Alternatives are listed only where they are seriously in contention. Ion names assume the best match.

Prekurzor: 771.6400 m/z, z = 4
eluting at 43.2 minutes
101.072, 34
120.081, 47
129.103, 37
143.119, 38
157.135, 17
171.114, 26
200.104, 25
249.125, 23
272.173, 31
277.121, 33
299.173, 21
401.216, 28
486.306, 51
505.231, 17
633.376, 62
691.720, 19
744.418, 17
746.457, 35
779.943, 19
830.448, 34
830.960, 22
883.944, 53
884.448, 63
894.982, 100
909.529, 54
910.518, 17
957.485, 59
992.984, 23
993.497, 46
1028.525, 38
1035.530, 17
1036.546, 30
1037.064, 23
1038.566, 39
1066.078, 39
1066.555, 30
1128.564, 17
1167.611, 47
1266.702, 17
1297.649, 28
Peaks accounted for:
- y2, 272.173
- y3, 401.216
- y8, 1035.530
- y10, 1297.649
- y15^2+, 883.944
- y16^2+, 957.485
- y17^2+, 992.984
- y18^2+, 1028.525
- b2, 171.114
- b3, 299.173
- a2, 143.119
- immonium Q, 101.072
- immonium F, 120.081
- y15^2+ iso1, 884.448
Sequences that fit:
1) AVQTAQTEAQAAFGNAQVYVEKYVDEPR: fairly confident, 90%
Elemental formula: C135H207N37O46
Calculated monoisotopic mass: 3082.4996 Da
Error: +10.1 ppm
Cleavages seen: 10 of 27
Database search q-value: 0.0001
Observed mass: 3082.531 Da
Residues the ladder does not order: A1-V2, T4-Q10, G14-V18, Y19-V20, E21-D25, P27-R28

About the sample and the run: Sampled organism(s): Desulfofundulus sp. TPOSR. The protease used was trypsin. Fragmentation: HCD; instrument: Orbitrap Exploris 480.